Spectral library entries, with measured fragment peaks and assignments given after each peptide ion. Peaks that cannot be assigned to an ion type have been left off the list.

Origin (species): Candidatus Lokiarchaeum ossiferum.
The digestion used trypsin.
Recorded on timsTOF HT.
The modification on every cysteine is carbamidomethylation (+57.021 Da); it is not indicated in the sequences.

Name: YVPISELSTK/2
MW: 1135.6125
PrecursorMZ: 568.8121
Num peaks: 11
211.142 3 internal PI
263.135 4 b_2
437.747 66 y_8++
448.274 5 y_4
540.303 3 internal PISEL
560.296 2 parent-NH3++
577.321 3 y_5
664.351 58 y_6
777.438 25 y_7
856.477 6 y_8-H2O
874.489 100 y_8
Posterior probability: 99%

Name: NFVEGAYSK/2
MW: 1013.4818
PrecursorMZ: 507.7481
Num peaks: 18
234.122 24 a_2
245.091 4 b_2-NH3
262.114 6 b_2
344.159 6 b_3-NH3
361.189 5 b_3
397.207 16 y_3
421.170 4 internal EGAY
441.719 3 y_8-H2O++
468.246 9 y_4
498.749 3 parent-H2O++
499.235 3 parent-NH3++
525.268 39 y_5
636.300 27 y_6-H2O
654.309 87 y_6
735.364 7 y_7-H2O
753.376 100 y_7
900.439 6 y_8
901.446 7 y_8 13C
Posterior probability: 99%

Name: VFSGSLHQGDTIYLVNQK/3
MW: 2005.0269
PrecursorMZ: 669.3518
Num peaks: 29
334.177 4 b_3
372.182 4 y_3-NH3
389.214 10 y_3
488.281 13 y_4
556.756 6 b_11-NH3++
567.289 4 y_10-NH3++
601.363 19 y_5
639.844 4 y_11++
663.344 5 parent-H2O+++
694.338 5 b_13-H2O++
708.366 8 y_12++
728.361 4 b_7
764.426 35 y_6
808.428 4 y_14++
809.427 5 b_15++
836.931 10 y_15++
871.446 10 y_16-H2O++
871.944 15 y_16-NH3++
877.519 5 y_7
880.453 100 y_16++
944.979 4 y_17-H2O++
945.463 4 y_17-NH3++
953.981 19 y_17++
954.490 36 y_17++ 13C
978.558 5 y_8
1111.518 4 b_11-H2O
1129.527 4 b_11
1150.613 10 y_10
1224.587 4 b_12-H2O
Posterior probability: 99%